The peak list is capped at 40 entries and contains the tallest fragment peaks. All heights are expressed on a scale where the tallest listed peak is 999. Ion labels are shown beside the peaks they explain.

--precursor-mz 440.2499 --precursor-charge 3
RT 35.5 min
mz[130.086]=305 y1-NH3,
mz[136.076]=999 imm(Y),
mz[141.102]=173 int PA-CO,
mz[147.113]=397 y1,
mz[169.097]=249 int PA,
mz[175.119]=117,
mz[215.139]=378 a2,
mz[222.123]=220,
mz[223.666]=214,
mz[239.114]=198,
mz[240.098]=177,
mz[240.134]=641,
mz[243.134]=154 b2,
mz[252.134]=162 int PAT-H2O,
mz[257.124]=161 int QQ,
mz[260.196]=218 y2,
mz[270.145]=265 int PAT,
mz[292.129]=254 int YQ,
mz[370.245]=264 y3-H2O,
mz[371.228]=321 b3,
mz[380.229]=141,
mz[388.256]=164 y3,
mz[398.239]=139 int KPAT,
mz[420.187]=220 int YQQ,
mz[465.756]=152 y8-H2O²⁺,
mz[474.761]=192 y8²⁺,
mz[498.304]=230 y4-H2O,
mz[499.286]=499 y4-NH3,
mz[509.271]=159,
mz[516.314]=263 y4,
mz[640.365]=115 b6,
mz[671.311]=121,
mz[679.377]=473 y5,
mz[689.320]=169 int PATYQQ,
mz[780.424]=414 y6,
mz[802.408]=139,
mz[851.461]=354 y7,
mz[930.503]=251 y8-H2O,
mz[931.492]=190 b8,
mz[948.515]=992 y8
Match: LEKPATYQQIK [99%]
Monoisotopic mass: 1317.7293 Da
Matched intensity: 81%
Cleavages seen: 9 of 10
Source protein: Glyceraldehyde-3-phosphate dehydrogenase (KK1_002808, A0A151SP57)
Location: 253-263
Stretches of unproven order: L1-E2

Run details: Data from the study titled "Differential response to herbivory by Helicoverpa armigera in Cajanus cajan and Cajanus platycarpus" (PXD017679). The analysed material came from Cajanus cajan. Conditions of this sample: material: leaf. Protease for the digest: trypsin. Mass spectrometer used: Q Exactive HF.